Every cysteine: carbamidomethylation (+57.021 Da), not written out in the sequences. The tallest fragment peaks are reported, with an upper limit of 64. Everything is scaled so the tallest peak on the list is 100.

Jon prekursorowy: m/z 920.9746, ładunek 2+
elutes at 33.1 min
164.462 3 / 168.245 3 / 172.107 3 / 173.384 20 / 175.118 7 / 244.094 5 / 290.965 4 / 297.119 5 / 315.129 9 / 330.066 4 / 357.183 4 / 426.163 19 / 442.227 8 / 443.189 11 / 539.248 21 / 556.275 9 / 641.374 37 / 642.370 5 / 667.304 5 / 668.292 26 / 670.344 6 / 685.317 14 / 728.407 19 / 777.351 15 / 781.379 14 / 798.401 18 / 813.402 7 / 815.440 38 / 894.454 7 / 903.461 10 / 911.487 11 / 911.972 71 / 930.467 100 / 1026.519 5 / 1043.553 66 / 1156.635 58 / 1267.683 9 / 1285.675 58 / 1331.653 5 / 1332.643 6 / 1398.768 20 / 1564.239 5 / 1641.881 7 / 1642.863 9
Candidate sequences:
  QADQLELIDSSPQQLR: very strong, 99%
Molecular formula: C77H129N23O29; Bond coverage: 10 of 15; Protein: Sensor protein KdpD (kdpD2, A0A0D8FTI1); Location: 164-179; Organism: Ferrimicrobium acidiphilum; Residues whose order the peaks leave open: Q1-D3, P12-L15
What each peak is: 172.107 is a2, 175.118 is y1, 244.094 is internal DQ, 297.119 is b3-H2O, 315.129 is b3, 426.163 is b4-NH3, 443.189 is b4, 539.248 is b5-NH3, 556.275 is b5, 641.374 is y5, 667.304 is b6-H2O, 668.292 is b6-NH3, 685.317 is b6, 728.407 is y6, 781.379 is b7-NH3, 798.401 is b7, 815.440 is y7, 894.454 is b8-NH3, 911.487 is b8, 911.972 is precursor-H2O²⁺, 930.467 is y8, 1026.519 is b9, 1043.553 is y9, 1156.635 is y10, 1285.675 is y11, 1398.768 is y12

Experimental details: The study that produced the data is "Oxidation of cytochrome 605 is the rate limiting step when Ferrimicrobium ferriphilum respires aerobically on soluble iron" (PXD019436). The sample analysed here came from Ferrimicrobium acidiphilum DSM 19497. Proteolysis was carried out with trypsin. Acquisition: HCD on Orbitrap Fusion.